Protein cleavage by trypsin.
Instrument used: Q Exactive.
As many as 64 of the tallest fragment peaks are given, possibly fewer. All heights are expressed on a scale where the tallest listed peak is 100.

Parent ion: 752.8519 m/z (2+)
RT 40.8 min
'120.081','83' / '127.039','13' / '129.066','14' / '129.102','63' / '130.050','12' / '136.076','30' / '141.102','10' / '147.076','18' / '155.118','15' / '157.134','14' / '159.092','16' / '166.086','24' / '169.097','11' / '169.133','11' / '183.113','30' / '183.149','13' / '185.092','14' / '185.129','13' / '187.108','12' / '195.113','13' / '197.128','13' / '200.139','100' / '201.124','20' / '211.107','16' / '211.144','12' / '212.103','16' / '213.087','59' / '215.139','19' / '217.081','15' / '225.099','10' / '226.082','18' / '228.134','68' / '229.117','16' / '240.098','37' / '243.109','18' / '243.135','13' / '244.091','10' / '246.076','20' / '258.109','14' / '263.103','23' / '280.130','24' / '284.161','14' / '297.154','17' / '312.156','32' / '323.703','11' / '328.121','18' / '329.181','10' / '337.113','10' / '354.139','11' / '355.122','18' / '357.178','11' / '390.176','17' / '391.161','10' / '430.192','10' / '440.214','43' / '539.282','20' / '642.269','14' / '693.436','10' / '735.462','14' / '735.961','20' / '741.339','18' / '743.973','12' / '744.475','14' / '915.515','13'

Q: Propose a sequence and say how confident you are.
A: NLSDPDVQVEQNF [99%]

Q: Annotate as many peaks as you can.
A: a2 (200.139), immonium F (120.081), b2 (228.134), int(PDVQ) (440.214), int(PDV) (312.156), y2 (280.130), y1 (166.086), y2-17 (263.103), int(PDVQV) (539.282), b7 (741.339), y3-18 (390.176), b3-18 (297.154), b2-17 (211.107), b6 (642.269), int(QVE) (357.178), y3-17 (391.161), b4 (430.192)

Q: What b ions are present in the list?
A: b2, b4, b6 and b7.

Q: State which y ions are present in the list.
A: y1 and y2.

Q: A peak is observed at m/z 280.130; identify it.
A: The ion y2 accounts for m/z 280.130: the last 2 residues (NF), charge 1+.